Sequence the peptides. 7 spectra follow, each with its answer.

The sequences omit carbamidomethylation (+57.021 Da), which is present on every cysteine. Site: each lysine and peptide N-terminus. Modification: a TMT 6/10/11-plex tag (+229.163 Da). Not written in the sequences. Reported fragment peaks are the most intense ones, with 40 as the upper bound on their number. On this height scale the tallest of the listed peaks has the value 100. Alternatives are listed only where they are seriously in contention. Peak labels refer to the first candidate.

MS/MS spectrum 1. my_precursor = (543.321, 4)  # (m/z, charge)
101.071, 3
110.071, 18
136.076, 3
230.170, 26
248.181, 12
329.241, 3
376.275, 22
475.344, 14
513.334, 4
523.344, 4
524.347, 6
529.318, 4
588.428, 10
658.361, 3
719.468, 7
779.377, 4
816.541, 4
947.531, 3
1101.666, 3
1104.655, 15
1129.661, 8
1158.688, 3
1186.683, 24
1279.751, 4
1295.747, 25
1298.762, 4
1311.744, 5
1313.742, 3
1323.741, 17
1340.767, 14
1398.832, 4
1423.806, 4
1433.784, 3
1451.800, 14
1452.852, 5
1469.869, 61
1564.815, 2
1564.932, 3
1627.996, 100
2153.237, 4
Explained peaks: 101.071 is immonium Q; 110.071 is immonium H; 230.170 is cleaved tag; 376.275 is y(1)+; 475.344 is y(2)+; 529.318 is b(3)+; 588.428 is y(3)+; 658.361 is b(4)+; 719.468 is y(4)+; 1101.666 is a(6)+; 1129.661 is b(6)+; 1158.688 is a(7)+; 1186.683 is b(7)+; 1295.747 is a(8)+; 1323.741 is b(8)+; 1423.806 is a(9)+; 1433.784 is b(9)-H2O+; 1451.800 is b(9)+
Candidates:
1) LGEENKGHQMLVK, 99%
Cleavages seen: 9 of 12
Protein match: Calcium homeostasis endoplasmic reticulum protein (CHERP, Q8IWX8)
Protein positions: 839-851
Precursor neutral mass: 2169.255 Da

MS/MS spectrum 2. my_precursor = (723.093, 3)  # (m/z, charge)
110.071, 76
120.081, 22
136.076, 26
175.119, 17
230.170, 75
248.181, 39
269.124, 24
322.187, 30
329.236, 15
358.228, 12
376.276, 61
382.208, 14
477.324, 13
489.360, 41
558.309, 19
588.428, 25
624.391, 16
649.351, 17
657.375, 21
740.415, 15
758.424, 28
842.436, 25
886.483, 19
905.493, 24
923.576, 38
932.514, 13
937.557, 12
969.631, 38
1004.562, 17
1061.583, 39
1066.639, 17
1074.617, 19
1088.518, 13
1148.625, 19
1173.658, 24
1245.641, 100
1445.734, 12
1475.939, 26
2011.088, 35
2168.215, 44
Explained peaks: 110.071 is immonium H; 120.081 is immonium F; 230.170 is cleaved tag; 269.124 is int PGN; 358.228 is b(1)+; 376.276 is y(1)+; 382.208 is int PGNL; 489.360 is y(2)+; 558.309 is b(3)+; 588.428 is y(3)+; 657.375 is b(4)+; 740.415 is b(5)-H2O+; 758.424 is b(5)+; 905.493 is b(6)+; 969.631 is y(7)+; 1004.562 is b(7)+; 1061.583 is b(8)+
Candidates:
1) QAEVTFVGHPGNLVIK, 99%
Cleavages seen: 11 of 15
Protein match: Nidogen-1 (NID1, P14543)
Protein positions: 519-534
Precursor neutral mass: 2166.257 Da

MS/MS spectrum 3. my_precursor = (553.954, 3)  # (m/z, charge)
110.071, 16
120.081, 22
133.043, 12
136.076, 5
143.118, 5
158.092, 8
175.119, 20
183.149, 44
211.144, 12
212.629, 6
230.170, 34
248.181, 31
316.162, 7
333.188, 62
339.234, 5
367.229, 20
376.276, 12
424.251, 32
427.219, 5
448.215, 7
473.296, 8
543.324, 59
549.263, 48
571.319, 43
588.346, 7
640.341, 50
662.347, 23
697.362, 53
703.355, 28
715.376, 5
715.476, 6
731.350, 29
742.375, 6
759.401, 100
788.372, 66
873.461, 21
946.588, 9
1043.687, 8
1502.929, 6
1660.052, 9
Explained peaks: 110.071 is immonium H; 120.081 is immonium F; 133.043 is immonium C(cam); 158.092 is y(1)-NH3+; 175.119 is y(1)+; 183.149 is int IP-CO; 211.144 is int IP; 212.629 is b(2)++; 230.170 is cleaved tag; 316.162 is y(3)-NH3+; 333.188 is y(3)+; 339.234 is a(1)+; 367.229 is b(1)+; 424.251 is b(2)+; 427.219 is int PITD; 448.215 is y(4)+; 543.324 is a(3)+; 549.263 is y(5)+; 571.319 is b(3)+; 662.347 is y(6)+; 703.355 is a(4)+; 731.350 is b(4)+; 742.375 is y(7)-NH3+; 759.401 is y(7)+; 788.372 is b(5)+
Candidates:
1) HGFCGIPITDTGR, 99%
Cleavages seen: 11 of 12
Protein match: Inosine-5'-monophosphate dehydrogenase 2 (IMPDH2, P12268)
Protein positions: 137-149
Precursor neutral mass: 1658.840 Da

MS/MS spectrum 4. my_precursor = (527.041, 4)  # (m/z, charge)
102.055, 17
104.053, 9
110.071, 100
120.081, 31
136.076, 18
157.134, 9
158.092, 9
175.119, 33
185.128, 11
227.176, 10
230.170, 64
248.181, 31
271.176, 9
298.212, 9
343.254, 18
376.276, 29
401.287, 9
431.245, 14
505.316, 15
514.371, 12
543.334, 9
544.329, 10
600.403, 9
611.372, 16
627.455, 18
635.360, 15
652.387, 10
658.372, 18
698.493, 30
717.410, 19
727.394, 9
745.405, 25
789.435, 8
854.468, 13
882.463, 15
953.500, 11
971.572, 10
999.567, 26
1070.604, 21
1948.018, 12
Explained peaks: 102.055 is immonium E; 104.053 is immonium M; 230.170 is cleaved tag; 343.254 is b(1)+; 376.276 is y(1)+; 600.403 is a(3)+; 611.372 is b(3)-NH3+; 971.572 is a(6)+; 999.567 is b(6)+; 1070.604 is b(7)+
Candidates:
1) IRELEEAMAGERDK, 90%
Cleavages seen: 4 of 13
Protein match: Lamin-B2 (LMNB2, Q03252)
Protein positions: 335-348
Precursor neutral mass: 2104.135 Da

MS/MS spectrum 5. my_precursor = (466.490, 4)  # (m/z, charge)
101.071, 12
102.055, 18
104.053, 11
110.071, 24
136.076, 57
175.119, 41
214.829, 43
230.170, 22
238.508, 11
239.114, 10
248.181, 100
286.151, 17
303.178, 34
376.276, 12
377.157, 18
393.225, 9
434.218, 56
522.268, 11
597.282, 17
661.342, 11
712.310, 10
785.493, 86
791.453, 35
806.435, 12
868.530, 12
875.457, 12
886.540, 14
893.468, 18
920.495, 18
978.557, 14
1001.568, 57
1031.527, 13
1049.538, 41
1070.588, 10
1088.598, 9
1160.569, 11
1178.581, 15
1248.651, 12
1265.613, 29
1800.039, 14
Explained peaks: 101.071 is immonium Q; 104.053 is immonium M; 110.071 is immonium H; 136.076 is immonium Y; 175.119 is y(1)+; 230.170 is cleaved tag; 286.151 is y(2)-NH3+; 303.178 is y(2)+; 434.218 is y(3)+; 597.282 is y(4)+; 712.310 is y(5)+; 806.435 is b(5)-NH3+; 893.468 is b(6)-NH3+; 1248.651 is b(9)-H2O+
Candidates:
1) QQHLSSLQDYMQR, 90%
Cleavages seen: 5 of 12
Protein match: Periplakin (PPL, O60437)
Protein positions: 209-221
Precursor neutral mass: 1861.931 Da

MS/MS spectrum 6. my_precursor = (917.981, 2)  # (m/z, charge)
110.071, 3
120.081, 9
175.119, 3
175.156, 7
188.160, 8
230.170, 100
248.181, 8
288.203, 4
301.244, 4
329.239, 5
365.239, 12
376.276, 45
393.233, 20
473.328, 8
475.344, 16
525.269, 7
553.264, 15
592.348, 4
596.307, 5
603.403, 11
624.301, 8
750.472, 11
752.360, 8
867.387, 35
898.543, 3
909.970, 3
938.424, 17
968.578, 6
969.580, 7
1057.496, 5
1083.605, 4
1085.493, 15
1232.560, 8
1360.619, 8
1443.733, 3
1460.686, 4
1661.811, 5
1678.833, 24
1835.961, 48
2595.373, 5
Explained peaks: 120.081 is immonium F; 230.170 is cleaved tag; 365.239 is a(1)+; 376.276 is y(1)+; 393.233 is b(1)+; 475.344 is y(2)+; 525.269 is a(2)+; 553.264 is b(2)+; 596.307 is a(3)+; 603.403 is y(3)+; 624.301 is b(3)+; 750.472 is y(4)+; 752.360 is b(4)+; 867.387 is b(5)+; 938.424 is b(6)+; 968.578 is y(6)+; 1057.496 is a(7)+; 1083.605 is y(7)+; 1085.493 is b(7)+; 1232.560 is b(8)+; 1360.619 is b(9)+
Candidates:
1) YCAQDAFFQVK, 99%
Cleavages seen: 10 of 10
Protein match: Delta(3,5)-Delta(2,4)-dienoyl-CoA isomerase, mitochondrial (ECH1, Q13011)
Protein positions: 186-196
Precursor neutral mass: 1833.947 Da

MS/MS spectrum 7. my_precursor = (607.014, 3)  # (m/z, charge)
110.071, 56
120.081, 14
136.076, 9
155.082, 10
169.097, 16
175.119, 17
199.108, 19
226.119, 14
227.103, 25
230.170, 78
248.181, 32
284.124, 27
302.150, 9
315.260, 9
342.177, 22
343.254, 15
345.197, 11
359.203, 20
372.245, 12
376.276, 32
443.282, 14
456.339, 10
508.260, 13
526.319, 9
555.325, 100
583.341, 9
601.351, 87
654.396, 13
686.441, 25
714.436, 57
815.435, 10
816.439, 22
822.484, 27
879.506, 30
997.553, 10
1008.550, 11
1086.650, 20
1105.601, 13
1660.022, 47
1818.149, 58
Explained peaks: 155.082 is int GP; 169.097 is int PA; 175.119 is y(1)+; 199.108 is int PE-CO; 226.119 is int GPA; 227.103 is int PE; 230.170 is cleaved tag; 284.124 is int PEG; 342.177 is y(3)-NH3+; 359.203 is y(3)+; 372.245 is b(2)+; 443.282 is b(3)+; 526.319 is b(4)-H2O+; 555.325 is y(5)+; 583.341 is b(5)-H2O+; 601.351 is b(5)+; 654.396 is y(6)+; 686.441 is a(6)+; 714.436 is b(6)+; 822.484 is y(8)+; 879.506 is y(9)+; 997.553 is b(9)+; 1008.550 is y(10)+; 1105.601 is y(11)+
Candidates:
1) AAATGLPEGPAVPVPSR, 99%
Cleavages seen: 11 of 16
Protein match: Zinc transporter ZIP11 (SLC39A11, Q8N1S5)
Protein positions: 164-180
Precursor neutral mass: 1818.020 Da

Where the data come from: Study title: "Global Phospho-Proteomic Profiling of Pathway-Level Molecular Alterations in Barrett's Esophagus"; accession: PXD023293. The sample was taken from Homo sapiens. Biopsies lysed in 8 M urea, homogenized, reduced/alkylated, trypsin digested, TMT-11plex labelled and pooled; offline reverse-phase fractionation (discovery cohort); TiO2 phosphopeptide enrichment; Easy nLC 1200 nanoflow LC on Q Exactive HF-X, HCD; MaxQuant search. Digestion of the proteins employed trypsin. Mass spectrometer used: Q Exactive HF-X. Multiply charged fragments may be listed at their singly charged m/z, since the data were charge-deconvoluted.